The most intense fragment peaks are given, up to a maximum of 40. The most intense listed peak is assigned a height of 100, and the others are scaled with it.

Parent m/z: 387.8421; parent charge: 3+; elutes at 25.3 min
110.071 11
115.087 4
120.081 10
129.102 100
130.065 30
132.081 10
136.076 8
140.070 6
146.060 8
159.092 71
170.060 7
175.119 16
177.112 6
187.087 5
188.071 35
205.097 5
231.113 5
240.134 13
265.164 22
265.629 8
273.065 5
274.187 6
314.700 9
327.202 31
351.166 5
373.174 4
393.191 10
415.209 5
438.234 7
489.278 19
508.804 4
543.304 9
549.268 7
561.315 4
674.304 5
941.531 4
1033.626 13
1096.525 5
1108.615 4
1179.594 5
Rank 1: ETWAGSHSMR, probability 99%
Modified residues: none | Chemical formula: C48H72N16O16S | Backbone bonds with an ion: 5 of 9 | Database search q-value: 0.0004 | Measured neutral mass: 1160.504 Da
Peak labels:
110.071 11 immonium H
115.087 4 ?
120.081 10 ?
129.102 100 ?
130.065 30 ?
132.081 10 ?
136.076 8 ?
140.070 6 ?
146.060 8 ?
159.092 71 immonium W
170.060 7 ?
175.119 16 y1
177.112 6 ?
187.087 5 ?
188.071 35 ?
205.097 5 ?
231.113 5 ?
240.134 13 ?
265.164 22 ?
265.629 8 y4^2
273.065 5 ?
274.187 6 ?
314.700 9 ?
327.202 31 ?
351.166 5 ?
373.174 4 y7^2
393.191 10 y3
415.209 5 ?
438.234 7 ?
489.278 19 ?
508.804 4 ?
543.304 9 ?
549.268 7 ?
561.315 4 ?
674.304 5 y6
941.531 4 ?
1033.626 13 ?
1096.525 5 ?
1108.615 4 ?
1179.594 5 ?

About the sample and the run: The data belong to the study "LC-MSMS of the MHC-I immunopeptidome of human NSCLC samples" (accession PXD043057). Taxon: Homo sapiens. Experimental condition: material: lung tumor tissue; clinical group: non-small cell lung carcinoma; extract: MHC class I immunoprecipitation (W6/32), eluted peptides. Sample preparation did not include digestion with a protease. Measurements were performed with orbitrap as the instrument.